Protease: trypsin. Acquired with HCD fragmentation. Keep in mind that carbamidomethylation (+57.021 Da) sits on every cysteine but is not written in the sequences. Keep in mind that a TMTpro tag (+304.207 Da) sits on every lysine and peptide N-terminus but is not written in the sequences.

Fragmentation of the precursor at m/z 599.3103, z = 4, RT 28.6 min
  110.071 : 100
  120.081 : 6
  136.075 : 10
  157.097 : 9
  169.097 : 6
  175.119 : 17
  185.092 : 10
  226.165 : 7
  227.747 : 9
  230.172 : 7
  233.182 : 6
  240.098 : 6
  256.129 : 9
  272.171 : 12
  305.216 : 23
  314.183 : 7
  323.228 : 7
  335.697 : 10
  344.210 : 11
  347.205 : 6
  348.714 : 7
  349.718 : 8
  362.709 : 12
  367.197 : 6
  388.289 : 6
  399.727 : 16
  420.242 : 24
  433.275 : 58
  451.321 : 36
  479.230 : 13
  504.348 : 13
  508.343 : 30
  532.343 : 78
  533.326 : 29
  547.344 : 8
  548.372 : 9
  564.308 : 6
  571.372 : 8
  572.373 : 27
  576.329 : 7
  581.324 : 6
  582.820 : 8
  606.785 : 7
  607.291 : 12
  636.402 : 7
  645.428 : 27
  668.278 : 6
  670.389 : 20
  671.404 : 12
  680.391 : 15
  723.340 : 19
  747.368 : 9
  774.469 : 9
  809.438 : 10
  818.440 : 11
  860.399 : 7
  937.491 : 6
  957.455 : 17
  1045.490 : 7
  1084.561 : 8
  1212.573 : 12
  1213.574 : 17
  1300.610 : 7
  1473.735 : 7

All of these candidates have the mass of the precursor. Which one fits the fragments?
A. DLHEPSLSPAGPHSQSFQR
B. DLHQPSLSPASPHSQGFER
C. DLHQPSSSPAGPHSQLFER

Candidate B.

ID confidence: high
Ions assigned: 110.071: immonium H; 120.081: immonium F; 175.119: y1; 256.129: internal SPA; 305.216: cleaved tag; 335.697: b3^2; 399.727: b4^2; 420.242: b1; 479.230: y8^2; 533.326: b2; 582.820: b8-H2O^2; 606.785: y11^2; 670.389: b3; 723.340: y6; 860.399: y7; 957.455: y8; 1212.573: y11; 1213.574: y11 isotope